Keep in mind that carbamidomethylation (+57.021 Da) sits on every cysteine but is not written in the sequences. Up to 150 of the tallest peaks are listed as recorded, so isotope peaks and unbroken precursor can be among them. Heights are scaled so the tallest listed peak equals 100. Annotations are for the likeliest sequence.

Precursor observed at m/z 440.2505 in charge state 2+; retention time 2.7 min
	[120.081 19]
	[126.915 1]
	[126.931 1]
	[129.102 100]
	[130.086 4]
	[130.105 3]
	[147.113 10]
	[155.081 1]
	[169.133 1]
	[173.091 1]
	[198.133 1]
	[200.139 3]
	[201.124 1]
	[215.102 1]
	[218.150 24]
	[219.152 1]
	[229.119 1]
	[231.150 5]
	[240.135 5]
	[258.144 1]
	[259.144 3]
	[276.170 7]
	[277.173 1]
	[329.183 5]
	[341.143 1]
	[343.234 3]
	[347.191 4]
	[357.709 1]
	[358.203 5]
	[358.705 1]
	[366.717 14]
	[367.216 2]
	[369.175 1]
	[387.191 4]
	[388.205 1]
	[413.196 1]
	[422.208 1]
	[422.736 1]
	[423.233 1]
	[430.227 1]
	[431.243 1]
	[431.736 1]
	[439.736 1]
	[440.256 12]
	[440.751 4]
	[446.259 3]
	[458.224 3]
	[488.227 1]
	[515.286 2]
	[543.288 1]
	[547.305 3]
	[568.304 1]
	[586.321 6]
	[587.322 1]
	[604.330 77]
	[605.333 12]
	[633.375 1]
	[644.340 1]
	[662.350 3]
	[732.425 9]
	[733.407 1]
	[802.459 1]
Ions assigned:
* 120.081 = Imm-F
* 129.102 = y1-H2O
* 130.086 = y1-NH3
* 130.105 = y1-H2O M+1
* 147.113 = y1
* 200.139 = y2-H2O
* 201.124 = y2-NH3
* 218.150 = y2
* 219.152 = y2 M+1
* 229.119 = internal-VE
* 240.135 = internal-GTV-H2O
* 258.144 = internal-GTV
* 259.144 = b2-NH3
* 276.170 = b2
* 277.173 = b2 M+1
* 329.183 = y3-H2O
* 347.191 = y3
* 357.709 = y7-H2O++
* 358.203 = y7-NH3++
* 358.705 = y7-NH3++ M+1
* 366.717 = y7++
* 367.216 = y7++ M+1
* 431.243 = p-H2O++
* 431.736 = p-NH3++
* 446.259 = y4
* 547.305 = y5
* 586.321 = y6-H2O
* 587.322 = y6-H2O M+1
* 604.330 = y6
* 605.333 = y6 M+1
* 644.340 = b6-H2O
* 662.350 = b6
* 732.425 = y7
Rank 1: FKGTVEAK
Probability: 99%
Runners-up: none close
Calculated monoisotopic mass: 878.4862 Da; Error: +0.3 ppm; Matched intensity: 86%; Bonds covered: 7 of 7; Neutral mass: 878.486 Da; Stretches of unproven order: none

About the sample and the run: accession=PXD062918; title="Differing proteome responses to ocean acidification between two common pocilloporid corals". The origin of the sample is Stylophora pistillata. The study asks how two pocilloporid corals, Stylophora pistillata and Pocillopora damicornis, adjust their proteomes to ocean acidification. Colonies were kept for about two months in seawater at control (~480 ppm), moderate (~940 ppm) or high (~2800 ppm) pCO2, and whole-body tissue was analysed by label-free quantitative proteomics with three or more replicates per species and treatment. Experimental condition: material: whole body tissue; treatment: seawater pCO2 ~940 ppm; time: 62 days; medium: seawater at 28 C; method: Q Exactive HF, label-free. Protein digestion was performed with trypsin. Fragmentation type: HCD.